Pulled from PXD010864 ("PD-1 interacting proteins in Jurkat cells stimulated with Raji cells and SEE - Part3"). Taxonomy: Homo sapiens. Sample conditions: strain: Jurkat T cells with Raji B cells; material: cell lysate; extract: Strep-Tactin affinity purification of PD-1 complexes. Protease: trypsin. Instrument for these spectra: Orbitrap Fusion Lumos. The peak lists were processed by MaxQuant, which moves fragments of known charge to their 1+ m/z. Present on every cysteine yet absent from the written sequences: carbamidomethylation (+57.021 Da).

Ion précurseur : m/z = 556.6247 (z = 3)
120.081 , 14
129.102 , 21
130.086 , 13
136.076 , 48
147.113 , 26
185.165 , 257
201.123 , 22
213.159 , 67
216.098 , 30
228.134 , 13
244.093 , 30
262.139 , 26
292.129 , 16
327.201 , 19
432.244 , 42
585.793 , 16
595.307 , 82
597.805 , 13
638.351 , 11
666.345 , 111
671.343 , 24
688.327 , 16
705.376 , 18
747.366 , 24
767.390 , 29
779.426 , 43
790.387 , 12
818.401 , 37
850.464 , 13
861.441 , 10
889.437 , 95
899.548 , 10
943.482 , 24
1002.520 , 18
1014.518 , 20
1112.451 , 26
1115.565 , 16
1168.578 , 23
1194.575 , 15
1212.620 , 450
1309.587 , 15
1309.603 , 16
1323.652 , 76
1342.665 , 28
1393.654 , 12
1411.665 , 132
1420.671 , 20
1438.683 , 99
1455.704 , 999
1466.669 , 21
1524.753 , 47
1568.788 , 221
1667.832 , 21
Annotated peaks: no assignments
Likeliest peptide: unassigned
Measured neutral mass: 1666.852 Da